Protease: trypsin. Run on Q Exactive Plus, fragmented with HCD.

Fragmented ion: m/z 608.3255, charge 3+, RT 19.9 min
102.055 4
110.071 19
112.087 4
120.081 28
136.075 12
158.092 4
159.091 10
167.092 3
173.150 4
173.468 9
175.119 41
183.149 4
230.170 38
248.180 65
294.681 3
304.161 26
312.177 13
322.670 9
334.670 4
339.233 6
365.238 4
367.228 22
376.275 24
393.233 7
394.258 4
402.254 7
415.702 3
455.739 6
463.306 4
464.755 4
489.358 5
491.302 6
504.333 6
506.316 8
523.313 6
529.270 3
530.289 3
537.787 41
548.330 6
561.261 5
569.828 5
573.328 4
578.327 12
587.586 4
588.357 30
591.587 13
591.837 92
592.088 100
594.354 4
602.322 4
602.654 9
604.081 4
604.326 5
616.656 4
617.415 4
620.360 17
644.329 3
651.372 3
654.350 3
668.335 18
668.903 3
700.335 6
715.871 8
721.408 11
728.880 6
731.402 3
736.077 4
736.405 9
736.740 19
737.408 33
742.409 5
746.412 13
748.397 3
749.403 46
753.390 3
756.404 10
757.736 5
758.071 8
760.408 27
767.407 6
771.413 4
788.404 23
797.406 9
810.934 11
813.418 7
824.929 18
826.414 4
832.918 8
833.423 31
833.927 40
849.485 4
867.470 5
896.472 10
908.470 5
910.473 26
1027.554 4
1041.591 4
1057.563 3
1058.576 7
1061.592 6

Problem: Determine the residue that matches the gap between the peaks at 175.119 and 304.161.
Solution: A difference of 129.042 is observed; it matches glutamate (E), residue mass 129.043.

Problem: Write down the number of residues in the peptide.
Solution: The peptide has 12 residues.

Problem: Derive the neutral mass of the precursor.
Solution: That works out to 1821.955 Da: (m/z − 1.00728) × 3.

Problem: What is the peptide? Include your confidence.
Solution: (+229.16)-YINEFPIRQEER
Match probability: 0.99

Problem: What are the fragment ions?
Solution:
E immonium	102.06
R-NH3 immonium	112.09
F immonium	120.08
Y immonium	136.08
y1-NH3	158.09
y1	175.12
cleaved tag	230.17
y2	304.16
a1	365.24
b1	393.23
y7-NH3++	455.74
b2	506.32
y8-NH3++	529.27
y8++	537.79
y4	561.26
precursor-H2O+++	602.32
precursor-NH3+++	602.65
b3	620.36
y5-NH3	700.34
y11++	715.87
a4	721.41
b4	749.40
int. PIRQEE	753.39
b10++	760.41
y6-NH3	813.42
b11++	824.93
b5	896.47
y7-NH3	910.47

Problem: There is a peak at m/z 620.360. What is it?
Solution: That's b3 at m/z 620.360, in other words the first 3 residues (YIN), charge 1+.

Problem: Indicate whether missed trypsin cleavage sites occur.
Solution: 1 skipped, after R8.

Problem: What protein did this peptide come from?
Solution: Zn(2)-C6 fungal-type domain-containing protein (CTHT_0050850, G0SD53, Chaetomium thermophilum), residues 400 to 411.